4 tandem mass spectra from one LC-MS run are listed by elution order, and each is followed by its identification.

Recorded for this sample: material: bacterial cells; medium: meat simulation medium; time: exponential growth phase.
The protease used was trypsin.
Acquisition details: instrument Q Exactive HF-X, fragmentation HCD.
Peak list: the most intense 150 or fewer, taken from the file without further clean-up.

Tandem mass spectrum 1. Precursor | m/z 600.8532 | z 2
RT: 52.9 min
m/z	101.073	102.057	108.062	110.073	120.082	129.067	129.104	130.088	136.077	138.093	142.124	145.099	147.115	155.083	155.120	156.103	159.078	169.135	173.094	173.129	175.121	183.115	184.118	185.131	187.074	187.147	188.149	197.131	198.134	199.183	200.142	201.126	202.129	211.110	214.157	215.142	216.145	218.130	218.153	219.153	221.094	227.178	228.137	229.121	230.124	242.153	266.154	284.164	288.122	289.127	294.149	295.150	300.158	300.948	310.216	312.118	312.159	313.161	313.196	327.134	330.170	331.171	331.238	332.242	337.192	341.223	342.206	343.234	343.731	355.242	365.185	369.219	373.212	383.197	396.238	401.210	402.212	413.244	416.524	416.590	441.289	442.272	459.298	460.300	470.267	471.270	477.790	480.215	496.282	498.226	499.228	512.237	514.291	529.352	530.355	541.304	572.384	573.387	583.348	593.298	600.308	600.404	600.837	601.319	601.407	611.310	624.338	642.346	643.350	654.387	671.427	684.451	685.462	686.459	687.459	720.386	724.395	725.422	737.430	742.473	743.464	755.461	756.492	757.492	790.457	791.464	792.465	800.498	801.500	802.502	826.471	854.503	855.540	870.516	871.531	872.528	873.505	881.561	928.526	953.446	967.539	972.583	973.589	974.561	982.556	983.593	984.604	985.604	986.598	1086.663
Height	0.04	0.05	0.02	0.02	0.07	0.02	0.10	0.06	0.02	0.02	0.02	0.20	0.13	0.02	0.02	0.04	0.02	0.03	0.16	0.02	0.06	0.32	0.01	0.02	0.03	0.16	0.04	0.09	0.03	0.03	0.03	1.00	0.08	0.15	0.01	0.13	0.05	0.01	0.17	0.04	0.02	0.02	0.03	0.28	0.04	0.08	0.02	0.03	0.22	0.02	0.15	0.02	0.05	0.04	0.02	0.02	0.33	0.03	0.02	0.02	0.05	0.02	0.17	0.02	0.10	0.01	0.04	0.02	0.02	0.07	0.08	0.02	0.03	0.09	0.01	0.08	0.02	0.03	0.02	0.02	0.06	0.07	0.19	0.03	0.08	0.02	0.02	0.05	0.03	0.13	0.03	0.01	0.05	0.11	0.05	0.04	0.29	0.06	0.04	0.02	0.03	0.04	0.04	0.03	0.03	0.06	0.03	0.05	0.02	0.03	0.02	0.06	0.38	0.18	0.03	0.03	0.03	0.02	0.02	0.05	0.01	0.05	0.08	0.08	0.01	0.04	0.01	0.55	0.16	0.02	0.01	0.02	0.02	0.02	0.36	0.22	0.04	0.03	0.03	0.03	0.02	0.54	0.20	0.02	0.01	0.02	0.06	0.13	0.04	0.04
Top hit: EVTADLLQIAK
Assignment confidence: high, 99%
Other possibilities: nothing close
Theoretical neutral mass: 1199.6762 Da
Bonds covered: 9 of 10
Neutral mass: 1199.692 Da
Peak annotations:
201.126	a2
800.498	y7
972.583	y9
871.531	y8
312.159	b3-H2O
572.384	y5
229.121	b2
872.528	y8 iso1
288.122	internal TAD
973.589	y9 iso1
145.099	internal TA-CO
459.298	y4
218.153	y2
331.238	y3
801.500	y7 iso1
173.094	internal TA
211.110	b2-H2O
498.226	b5-H2O
147.115	y1
129.104	y1-H2O
383.197	b4-H2O
242.153	internal LQ
470.267	internal DLLQ
202.129	a2 iso1
401.210	b4
442.272	y4-NH3
130.088	y1-NH3
441.289	y4-H2O
611.310	b6-H2O
573.387	y5 iso1
330.170	b3
102.057	a1
300.158	internal ADL
101.073	imm Q
342.206	internal DLL
230.124	b2 iso1
313.161	b3-H2O iso1
199.183	internal LL-CO
200.142	y2-H2O
724.395	b7-H2O
187.074	internal AD
413.244	internal ADLL
460.300	y4 iso1
373.212	a4
499.228	b5-H2O iso1
332.242	y3 iso1
402.212	b4 iso1
331.171	b3 iso1
227.178	internal LL
343.234	y6²⁺
289.127	internal TAD iso1
159.078	internal AD-CO
854.503	y8-NH3
477.790	y9-H2O²⁺
155.083	internal TA-H2O
471.270	internal DLLQ iso1
802.502	y7 iso2
185.131	internal IA
214.157	internal LQ-CO

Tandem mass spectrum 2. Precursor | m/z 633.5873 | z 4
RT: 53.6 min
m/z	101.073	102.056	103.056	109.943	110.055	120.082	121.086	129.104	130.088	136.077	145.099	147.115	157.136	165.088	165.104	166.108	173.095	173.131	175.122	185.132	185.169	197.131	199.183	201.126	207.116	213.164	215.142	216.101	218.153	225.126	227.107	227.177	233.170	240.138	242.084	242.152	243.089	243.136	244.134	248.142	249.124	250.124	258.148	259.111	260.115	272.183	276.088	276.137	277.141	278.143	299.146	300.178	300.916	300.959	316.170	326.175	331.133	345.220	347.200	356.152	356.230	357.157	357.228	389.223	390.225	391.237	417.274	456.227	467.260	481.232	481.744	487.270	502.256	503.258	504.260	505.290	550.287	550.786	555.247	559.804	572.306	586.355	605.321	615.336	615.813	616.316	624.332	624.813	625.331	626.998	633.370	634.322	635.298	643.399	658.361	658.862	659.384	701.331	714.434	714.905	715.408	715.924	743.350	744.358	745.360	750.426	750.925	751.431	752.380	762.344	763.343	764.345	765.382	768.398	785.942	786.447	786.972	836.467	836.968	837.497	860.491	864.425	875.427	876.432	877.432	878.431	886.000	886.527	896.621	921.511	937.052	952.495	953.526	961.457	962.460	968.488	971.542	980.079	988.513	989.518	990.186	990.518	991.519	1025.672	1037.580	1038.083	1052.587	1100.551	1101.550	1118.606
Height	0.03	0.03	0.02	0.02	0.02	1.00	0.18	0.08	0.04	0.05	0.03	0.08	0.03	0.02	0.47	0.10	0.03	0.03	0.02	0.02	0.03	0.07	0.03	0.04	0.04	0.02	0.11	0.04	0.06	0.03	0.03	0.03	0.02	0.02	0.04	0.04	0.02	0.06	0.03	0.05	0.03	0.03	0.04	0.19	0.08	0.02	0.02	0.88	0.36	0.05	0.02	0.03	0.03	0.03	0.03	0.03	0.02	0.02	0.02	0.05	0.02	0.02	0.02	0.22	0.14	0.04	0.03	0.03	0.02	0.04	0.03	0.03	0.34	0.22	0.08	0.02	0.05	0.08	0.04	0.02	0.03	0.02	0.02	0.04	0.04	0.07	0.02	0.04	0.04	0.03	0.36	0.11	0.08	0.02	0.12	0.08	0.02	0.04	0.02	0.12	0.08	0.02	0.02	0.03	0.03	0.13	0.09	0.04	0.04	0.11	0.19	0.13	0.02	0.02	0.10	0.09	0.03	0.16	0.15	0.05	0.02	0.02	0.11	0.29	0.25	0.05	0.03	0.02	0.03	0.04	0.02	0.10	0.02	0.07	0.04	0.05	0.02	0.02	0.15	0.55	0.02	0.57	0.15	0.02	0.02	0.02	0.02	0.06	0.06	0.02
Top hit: ELTNDSTVTAAIGSHIADKFIEAK
Assignment confidence: fairly high, 90%
Other possibilities: nothing close
Theoretical neutral mass: 2530.2915 Da
Bonds covered: 11 of 23
Neutral mass: 2530.320 Da
Peak annotations:
120.082	imm F
121.086	imm F iso1
836.467	y16²⁺
836.968	y16²⁺ iso1
750.426	y14²⁺
658.361	y12²⁺
714.905	y13²⁺
215.142	a2
785.942	y15²⁺
750.925	y14²⁺ iso1
786.447	y15²⁺ iso1
715.408	y13²⁺ iso1
129.104	y1-H2O
147.115	y1
658.862	y12²⁺ iso1
961.457	b9
243.136	b2
218.153	y2
258.148	internal IGS
921.511	y8
962.460	b9 iso1
555.247	b5-H2O
201.126	y2-NH3
130.088	y1-NH3
751.431	y14²⁺ iso2
242.152	internal AIG
225.126	b2-H2O
244.134	internal TAA
326.175	b3-H2O
886.000	y17²⁺
102.056	a1
347.200	y3
240.138	internal IGS-H2O

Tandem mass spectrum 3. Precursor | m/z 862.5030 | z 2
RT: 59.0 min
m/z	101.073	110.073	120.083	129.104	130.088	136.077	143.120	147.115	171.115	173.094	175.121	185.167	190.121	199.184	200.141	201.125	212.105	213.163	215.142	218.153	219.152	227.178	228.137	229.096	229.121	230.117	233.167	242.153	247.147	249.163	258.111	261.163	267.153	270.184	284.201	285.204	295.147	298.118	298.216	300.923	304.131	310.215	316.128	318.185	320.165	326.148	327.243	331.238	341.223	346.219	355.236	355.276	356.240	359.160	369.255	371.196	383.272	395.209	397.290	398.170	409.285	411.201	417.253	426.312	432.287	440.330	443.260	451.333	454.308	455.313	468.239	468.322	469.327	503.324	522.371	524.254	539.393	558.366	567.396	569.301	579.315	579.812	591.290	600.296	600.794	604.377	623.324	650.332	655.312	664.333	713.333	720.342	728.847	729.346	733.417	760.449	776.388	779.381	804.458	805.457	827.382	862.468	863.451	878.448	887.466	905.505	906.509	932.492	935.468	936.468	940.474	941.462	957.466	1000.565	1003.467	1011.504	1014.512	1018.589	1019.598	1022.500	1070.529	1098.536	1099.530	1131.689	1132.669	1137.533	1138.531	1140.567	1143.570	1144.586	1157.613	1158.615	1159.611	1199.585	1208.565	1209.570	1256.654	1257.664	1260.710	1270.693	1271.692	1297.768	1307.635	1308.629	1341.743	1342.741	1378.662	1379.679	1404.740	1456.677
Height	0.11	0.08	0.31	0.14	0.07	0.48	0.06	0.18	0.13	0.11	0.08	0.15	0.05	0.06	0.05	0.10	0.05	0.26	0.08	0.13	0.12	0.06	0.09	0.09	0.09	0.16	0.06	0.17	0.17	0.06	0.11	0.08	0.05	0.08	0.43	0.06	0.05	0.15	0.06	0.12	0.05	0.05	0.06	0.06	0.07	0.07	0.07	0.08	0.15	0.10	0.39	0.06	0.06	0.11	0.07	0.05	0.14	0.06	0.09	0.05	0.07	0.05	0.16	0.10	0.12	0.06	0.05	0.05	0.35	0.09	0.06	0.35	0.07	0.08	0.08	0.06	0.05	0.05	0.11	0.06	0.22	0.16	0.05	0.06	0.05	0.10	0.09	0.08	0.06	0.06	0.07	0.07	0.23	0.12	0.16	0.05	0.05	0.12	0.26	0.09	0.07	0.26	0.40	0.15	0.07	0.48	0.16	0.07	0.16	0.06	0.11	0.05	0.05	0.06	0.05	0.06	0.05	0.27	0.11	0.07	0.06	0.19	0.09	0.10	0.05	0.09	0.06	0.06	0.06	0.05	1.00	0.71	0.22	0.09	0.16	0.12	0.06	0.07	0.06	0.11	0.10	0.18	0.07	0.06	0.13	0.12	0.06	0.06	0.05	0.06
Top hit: LVAVALPQGDMALNIAK
Assignment confidence: high, 99%
Other possibilities: nothing close
Theoretical neutral mass: 1722.9702 Da
Bonds covered: 11 of 16
Neutral mass: 1722.991 Da
Peak annotations:
1157.613	y11
1158.615	y11 iso1
284.201	b3
355.236	internal AVAL
454.308	b5
213.163	b2
1159.611	y11 iso2
579.315	y11²⁺
147.115	y1
242.153	internal AVA
579.812	y11²⁺ iso1
341.223	internal LNI
185.167	a2
129.104	y1-H2O
383.272	b4
218.153	y2
1341.743	y13
1342.741	y13 iso1
567.396	b6
1270.693	y12
101.073	imm Q
201.125	y2-NH3
1271.692	y12 iso1
426.312	a5
455.313	b5 iso1
270.184	internal VAV
331.238	y3
932.492	y9
130.088	y1-NH3
356.240	internal AVAL iso1
355.276	a4
285.204	b3 iso1
760.449	y7
398.170	internal PQGD
200.141	y2-H2O
558.366	y5
Further peaks fit a co-eluting peptide: STHPNIEVGYTQELLTAETATLAK (3+), giving b3 326.148, y4 432.287, y5 503.324, y6 604.377, b6 650.332, y7 733.417, b7 779.381, y8 804.458, b8 878.448, y9 905.505, b9 935.468, y10 1018.589, b10 1098.536, b11 1199.585

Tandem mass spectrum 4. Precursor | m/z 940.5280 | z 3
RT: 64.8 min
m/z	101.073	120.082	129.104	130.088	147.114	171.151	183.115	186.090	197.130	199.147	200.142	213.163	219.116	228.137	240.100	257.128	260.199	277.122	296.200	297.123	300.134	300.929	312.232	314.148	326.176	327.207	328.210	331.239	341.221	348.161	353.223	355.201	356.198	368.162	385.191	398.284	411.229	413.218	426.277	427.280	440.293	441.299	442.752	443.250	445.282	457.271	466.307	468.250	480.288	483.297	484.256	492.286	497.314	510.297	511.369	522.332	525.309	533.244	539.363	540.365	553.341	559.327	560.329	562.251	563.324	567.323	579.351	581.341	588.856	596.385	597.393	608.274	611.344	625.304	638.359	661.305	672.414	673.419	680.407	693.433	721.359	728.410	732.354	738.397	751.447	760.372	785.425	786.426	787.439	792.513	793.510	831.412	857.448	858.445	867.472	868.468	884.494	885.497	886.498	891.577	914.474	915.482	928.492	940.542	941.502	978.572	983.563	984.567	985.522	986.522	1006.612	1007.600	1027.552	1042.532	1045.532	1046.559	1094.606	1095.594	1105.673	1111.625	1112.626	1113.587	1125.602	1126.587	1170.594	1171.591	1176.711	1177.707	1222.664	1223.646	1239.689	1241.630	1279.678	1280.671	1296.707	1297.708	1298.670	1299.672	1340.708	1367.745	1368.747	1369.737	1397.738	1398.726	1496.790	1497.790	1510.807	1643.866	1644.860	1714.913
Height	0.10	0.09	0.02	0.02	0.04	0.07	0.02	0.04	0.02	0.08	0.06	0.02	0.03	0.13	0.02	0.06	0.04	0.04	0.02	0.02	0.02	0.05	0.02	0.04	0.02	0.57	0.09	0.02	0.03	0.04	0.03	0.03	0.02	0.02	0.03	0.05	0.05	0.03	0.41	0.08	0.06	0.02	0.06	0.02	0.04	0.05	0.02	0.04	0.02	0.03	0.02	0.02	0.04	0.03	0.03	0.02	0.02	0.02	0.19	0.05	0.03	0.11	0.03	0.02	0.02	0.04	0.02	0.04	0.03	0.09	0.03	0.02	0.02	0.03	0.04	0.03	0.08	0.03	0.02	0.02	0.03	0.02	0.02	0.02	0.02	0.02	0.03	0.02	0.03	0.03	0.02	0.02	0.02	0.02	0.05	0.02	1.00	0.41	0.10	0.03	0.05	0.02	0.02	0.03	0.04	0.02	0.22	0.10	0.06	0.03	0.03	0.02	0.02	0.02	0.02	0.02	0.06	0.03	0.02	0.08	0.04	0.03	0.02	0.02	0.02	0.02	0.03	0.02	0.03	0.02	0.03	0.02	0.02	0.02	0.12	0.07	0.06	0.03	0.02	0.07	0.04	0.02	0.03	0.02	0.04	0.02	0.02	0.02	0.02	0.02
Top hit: VVQVIGPVVDVAFEAGQQVPDINNALK
Assignment confidence: high, 99%
Other possibilities: nothing close
Theoretical neutral mass: 2818.5229 Da
Bonds covered: 25 of 26
Neutral mass: 2818.562 Da
Peak annotations:
884.494	y8
327.207	b3
426.277	b4
885.497	y8 iso1
983.563	y9
539.363	b5
228.137	internal VQ
1296.707	y12
559.327	y5
984.567	y9 iso1
886.498	y8 iso2
101.073	imm Q
596.385	b6
120.082	imm F
328.210	b3 iso1
1111.625	y10
427.280	b4 iso1
199.147	b2
672.414	y6
1297.708	y12 iso1
1367.745	y13
171.151	a2
442.752	y8²⁺
440.293	internal VQVI
200.142	internal VQ-CO
257.128	internal QQ
1094.606	y10-NH3
398.284	a4
867.472	y8-NH3
540.365	b5 iso1
411.229	internal PVVD
1112.626	y10 iso1
147.114	y1
277.122	internal FE
445.282	y4
186.090	internal GQ
314.148	internal GQQ
1496.790	y14
581.341	internal PVVDVA
260.199	y2
1368.747	y13 iso1
348.161	internal AFE
1176.711	b12
625.304	internal PDINNA
413.218	internal GQQV
787.439	y7
510.297	internal PVVDV
1222.664	y11-NH3
792.513	b8
341.221	internal QVI
891.577	b9
1006.612	b10
511.369	a5
673.419	y6 iso1
597.393	b6 iso1
353.223	internal GPVV
1239.689	y11
385.191	internal AGQQ
219.116	internal AF
560.329	y5 iso1
326.176	internal PDI
1643.866	y15
331.239	y3
1714.913	y16
1497.790	y14 iso1
300.134	internal NNA
443.250	y8²⁺ iso1
868.468	y8-NH3 iso1
1105.673	b11
1644.860	y15 iso1
1279.678	y12-NH3
1280.671	y12-NH3 iso1
1177.707	b12 iso1
356.198	internal QQV
611.344	y11-H2O²⁺
130.088	y1-NH3
441.299	internal VQVI iso1
579.351	b6-NH3
296.200	internal PVV
693.433	b7
213.163	internal VI
492.286	y9²⁺
522.332	b5-NH3
793.510	b8 iso1
129.104	y1-H2O
197.130	internal PV